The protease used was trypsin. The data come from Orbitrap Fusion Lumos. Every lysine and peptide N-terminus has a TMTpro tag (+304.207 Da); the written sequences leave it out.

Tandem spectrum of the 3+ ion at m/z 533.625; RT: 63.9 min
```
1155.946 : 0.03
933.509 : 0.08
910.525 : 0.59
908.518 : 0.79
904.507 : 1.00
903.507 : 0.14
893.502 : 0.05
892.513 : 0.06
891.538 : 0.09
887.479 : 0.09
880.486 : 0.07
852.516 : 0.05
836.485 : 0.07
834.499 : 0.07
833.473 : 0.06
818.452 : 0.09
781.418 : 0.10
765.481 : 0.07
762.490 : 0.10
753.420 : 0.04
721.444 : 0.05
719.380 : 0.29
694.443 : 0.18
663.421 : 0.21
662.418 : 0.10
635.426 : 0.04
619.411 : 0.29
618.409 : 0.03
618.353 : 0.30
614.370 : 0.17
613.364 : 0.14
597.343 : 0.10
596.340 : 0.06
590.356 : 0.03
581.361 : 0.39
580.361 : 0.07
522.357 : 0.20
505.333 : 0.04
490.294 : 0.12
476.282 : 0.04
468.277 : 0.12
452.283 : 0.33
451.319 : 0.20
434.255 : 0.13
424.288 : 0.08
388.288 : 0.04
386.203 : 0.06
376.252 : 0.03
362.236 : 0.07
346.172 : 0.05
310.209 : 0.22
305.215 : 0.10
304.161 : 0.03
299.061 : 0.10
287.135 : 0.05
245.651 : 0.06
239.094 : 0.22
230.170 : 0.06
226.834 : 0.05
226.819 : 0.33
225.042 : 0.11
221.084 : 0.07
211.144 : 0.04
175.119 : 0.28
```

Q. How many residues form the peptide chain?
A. Residues: 11.

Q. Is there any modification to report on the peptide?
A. No, none.

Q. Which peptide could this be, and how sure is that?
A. GQQYVWGITSR
Est. probability: 99%

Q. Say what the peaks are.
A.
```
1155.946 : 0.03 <none>
933.509 : 0.08 <none>
910.525 : 0.59 <none>
908.518 : 0.79 <none>
904.507 : 1.00 <none>
903.507 : 0.14 <none>
893.502 : 0.05 <none>
892.513 : 0.06 <none>
891.538 : 0.09 <none>
887.479 : 0.09 <none>
880.486 : 0.07 <b5>
852.516 : 0.05 <none>
836.485 : 0.07 <none>
834.499 : 0.07 <none>
833.473 : 0.06 <none>
818.452 : 0.09 <y7>
781.418 : 0.10 <b4>
765.481 : 0.07 <none>
762.490 : 0.10 <none>
753.420 : 0.04 <a4>
721.444 : 0.05 <none>
719.380 : 0.29 <y6>
694.443 : 0.18 <none>
663.421 : 0.21 <none>
662.418 : 0.10 <none>
635.426 : 0.04 <none>
619.411 : 0.29 <none>
618.409 : 0.03 <none>
618.353 : 0.30 <b3>
614.370 : 0.17 <none>
613.364 : 0.14 <none>
597.343 : 0.10 <none>
596.340 : 0.06 <none>
590.356 : 0.03 <a3>
581.361 : 0.39 <none>
580.361 : 0.07 <none>
522.357 : 0.20 <none>
505.333 : 0.04 <none>
490.294 : 0.12 <b2>
476.282 : 0.04 <y4>
468.277 : 0.12 <none>
452.283 : 0.33 <none>
451.319 : 0.20 <none>
434.255 : 0.13 <none>
424.288 : 0.08 <none>
388.288 : 0.04 <none>
386.203 : 0.06 <none>
376.252 : 0.03 <none>
362.236 : 0.07 <b1>
346.172 : 0.05 <y3-NH3>
310.209 : 0.22 <none>
305.215 : 0.10 <cleaved tag>
304.161 : 0.03 <none>
299.061 : 0.10 <none>
287.135 : 0.05 <none>
245.651 : 0.06 <none>
239.094 : 0.22 <none>
230.170 : 0.06 <none>
226.834 : 0.05 <none>
226.819 : 0.33 <none>
225.042 : 0.11 <none>
221.084 : 0.07 <none>
211.144 : 0.04 <none>
175.119 : 0.28 <y1>
```

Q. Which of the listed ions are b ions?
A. b1, b2, b3, b4 and b5.

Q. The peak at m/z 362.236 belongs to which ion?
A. The peak at m/z 362.236 belongs to b1, i.e. the first residue (G), charge 1+.

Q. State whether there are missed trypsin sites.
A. No site was missed.

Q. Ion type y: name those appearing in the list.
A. y1, y4, y6 and y7.